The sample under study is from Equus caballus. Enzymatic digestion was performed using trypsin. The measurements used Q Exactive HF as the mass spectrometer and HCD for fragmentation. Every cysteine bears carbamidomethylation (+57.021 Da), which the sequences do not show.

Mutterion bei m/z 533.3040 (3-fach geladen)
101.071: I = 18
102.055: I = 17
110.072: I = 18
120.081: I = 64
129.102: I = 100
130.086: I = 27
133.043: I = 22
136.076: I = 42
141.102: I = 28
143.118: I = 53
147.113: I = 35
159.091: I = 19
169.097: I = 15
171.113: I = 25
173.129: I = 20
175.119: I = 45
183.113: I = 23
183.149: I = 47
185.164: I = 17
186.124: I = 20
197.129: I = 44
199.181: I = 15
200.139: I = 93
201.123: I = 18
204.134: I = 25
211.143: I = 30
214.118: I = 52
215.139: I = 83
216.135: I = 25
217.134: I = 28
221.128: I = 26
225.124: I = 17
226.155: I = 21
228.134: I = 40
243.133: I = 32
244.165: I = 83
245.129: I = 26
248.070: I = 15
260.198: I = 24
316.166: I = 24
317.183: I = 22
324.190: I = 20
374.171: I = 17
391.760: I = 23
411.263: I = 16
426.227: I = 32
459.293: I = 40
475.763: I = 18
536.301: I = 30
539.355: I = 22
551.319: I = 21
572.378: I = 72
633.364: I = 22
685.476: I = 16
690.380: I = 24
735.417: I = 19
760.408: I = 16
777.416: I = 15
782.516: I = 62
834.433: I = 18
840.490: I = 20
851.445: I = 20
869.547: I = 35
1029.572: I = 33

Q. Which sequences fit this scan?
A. ELVNICSPIISKPK (confidence 0.99)

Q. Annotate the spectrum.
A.
y1	147.113
y2	244.165
y4	459.293
y5	572.378
y7	782.516
y7^2	391.760
y8	869.547
y9	1029.572
b2	243.133
y1-18	129.102
y1-17	130.086
y2-18	226.155
b2-18	225.124
b3-18	324.190
b5-18	551.319
a1	102.055
a2	215.139
internal SPII	411.263
internal PIISK	539.355
imm C(cam)	133.043

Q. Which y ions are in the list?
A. y1, y2, y4, y5, y7, y8 and y9.

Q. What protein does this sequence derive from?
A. Heat shock 70 kDa protein 4 (HSPA4, F6YZJ4), residues 774 to 787.

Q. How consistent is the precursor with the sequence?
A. Calculated m/z: 533.3042; error: -0.5 ppm.